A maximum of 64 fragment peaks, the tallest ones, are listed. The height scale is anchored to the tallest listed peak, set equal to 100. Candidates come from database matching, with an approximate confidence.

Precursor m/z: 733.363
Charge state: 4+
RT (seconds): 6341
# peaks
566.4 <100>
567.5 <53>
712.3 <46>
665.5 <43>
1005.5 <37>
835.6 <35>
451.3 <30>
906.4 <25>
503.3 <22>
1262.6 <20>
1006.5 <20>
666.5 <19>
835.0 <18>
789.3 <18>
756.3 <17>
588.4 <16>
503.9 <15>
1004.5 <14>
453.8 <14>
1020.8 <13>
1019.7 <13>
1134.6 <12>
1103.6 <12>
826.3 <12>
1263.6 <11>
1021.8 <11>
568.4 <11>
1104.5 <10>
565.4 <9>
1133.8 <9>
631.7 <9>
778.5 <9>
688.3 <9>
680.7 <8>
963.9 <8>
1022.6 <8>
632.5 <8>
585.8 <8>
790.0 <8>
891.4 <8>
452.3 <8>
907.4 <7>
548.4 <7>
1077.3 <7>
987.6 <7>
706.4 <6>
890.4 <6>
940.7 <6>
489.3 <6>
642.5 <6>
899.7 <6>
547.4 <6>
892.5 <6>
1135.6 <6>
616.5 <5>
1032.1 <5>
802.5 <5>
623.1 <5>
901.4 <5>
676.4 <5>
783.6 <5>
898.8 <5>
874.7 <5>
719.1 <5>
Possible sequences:
1) (tmtpro)-NQEDDVEQPFNDSGC(cam)LLVDK(tmtpro) (confidence 0.99)
Explained intensity: 48% | Source protein: Claspin (CLSPN, Q9HAW4) | Protein positions: 193-212 | Protein's organism: Homo sapiens
Explained peaks:
ion	m/z
y1+	451.3
y2+	566.4
y3+	665.5
y4+	778.5
y12++	835.0
b2+	547.4
b3+	676.4
b5+	906.4
b5++	453.8
b6+	1005.5
b7+	1134.6
b8+	1262.6
b14++	940.7
b15++	1020.8
b17++	1133.8
y2-H2O+	548.4
y5-NH3+	874.7
b6-H2O+	987.6
y1+ 13C	452.3
y3+ 13C	666.5
b5+ 13C	907.4
b6+ 13C	1006.5
b7+ 13C	1135.6
b8+ 13C	1263.6

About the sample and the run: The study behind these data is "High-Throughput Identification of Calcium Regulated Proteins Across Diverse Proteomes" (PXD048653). Material from Homo sapiens was analysed. Recorded for this sample: strain: HEK293T; material: cell lysate, soluble fraction after heating; treatment: thermal gradient 42-62 °C (PISA); fraction: 3. Enzyme: trypsin. Precursors were fragmented using CID; instrument: Orbitrap Eclipse. MS2 resolution: low (0.5 m/z tolerance).